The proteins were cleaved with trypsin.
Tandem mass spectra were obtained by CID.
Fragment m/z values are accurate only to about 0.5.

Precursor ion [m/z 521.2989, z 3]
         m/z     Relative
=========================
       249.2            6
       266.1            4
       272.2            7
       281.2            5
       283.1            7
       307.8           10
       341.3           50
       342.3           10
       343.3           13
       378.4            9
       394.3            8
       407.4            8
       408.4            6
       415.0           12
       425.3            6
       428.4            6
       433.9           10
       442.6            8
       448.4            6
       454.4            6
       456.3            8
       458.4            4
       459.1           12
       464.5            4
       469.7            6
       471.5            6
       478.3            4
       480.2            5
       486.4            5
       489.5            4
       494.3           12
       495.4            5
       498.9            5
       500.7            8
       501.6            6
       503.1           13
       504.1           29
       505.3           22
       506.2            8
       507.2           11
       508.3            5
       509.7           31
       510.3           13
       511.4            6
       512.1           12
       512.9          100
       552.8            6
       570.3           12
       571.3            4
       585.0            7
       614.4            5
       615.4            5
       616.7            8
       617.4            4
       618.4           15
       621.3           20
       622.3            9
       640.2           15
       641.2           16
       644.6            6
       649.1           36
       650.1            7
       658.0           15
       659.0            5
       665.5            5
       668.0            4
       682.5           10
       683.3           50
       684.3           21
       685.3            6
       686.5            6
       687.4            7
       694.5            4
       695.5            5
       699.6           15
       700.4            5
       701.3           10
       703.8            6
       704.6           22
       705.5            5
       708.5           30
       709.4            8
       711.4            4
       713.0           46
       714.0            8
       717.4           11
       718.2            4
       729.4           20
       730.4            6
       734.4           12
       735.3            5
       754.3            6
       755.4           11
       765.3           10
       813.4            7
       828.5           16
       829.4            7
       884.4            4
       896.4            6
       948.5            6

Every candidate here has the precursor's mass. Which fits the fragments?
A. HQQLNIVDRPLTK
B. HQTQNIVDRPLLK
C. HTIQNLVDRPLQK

A

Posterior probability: 0.99
Peak labels:
458.4 → y4
614.4 → y5
307.8 → y5^2
729.4 → y6
828.5 → y7
415.0 → y7^2
649.1 → y11^2
713.0 → y12^2
266.1 → b2
507.2 → b4
621.3 → b5
734.4 → b6
948.5 → b8
658.0 → b11^2
708.5 → b12^2
343.3 → y3-H2O
699.6 → b12-H2O^2
508.3 → b4 isotope
622.3 → b5 isotope
730.4 → y6 isotope
735.3 → b6 isotope
829.4 → y7 isotope